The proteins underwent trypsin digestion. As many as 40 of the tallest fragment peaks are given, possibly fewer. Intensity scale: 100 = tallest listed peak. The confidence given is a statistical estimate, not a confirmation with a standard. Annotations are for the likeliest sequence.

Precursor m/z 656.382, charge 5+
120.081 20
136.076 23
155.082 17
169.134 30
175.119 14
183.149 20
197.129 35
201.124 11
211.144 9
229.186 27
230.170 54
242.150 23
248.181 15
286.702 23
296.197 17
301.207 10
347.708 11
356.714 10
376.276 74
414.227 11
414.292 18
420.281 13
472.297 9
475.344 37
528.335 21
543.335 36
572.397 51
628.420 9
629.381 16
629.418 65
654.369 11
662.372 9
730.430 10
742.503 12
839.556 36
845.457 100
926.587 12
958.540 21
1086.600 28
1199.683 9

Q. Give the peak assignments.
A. 155.082 [internal GP] | 169.134 [internal PV-28] | 183.149 [internal PL-28] | 197.129 [internal PV] | 201.124 [internal LS] | 211.144 [internal PL] | 230.170 [tag ion] | 242.150 [internal IQ] | 286.702 [y3^2+] | 296.197 [internal PVV] | 301.207 [b1] | 376.276 [y1] | 414.292 [b2] | 420.281 [y6^2+] | 475.344 [y2] | 528.335 [b3] | 572.397 [y3] | 629.381 [b4] | 629.418 [y4] | 730.430 [b5] | 742.503 [y5] | 839.556 [y6] | 845.457 [b6] | 926.587 [y7] | 958.540 [b7] | 1086.600 [b8] | 1199.683 [b9]

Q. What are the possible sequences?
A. [TMT6plex]-ALNTTDIQIQLNSNTSPVVLSPLGPVK[TMT6plex]
Confidence in the match: 99%
Alternatives: -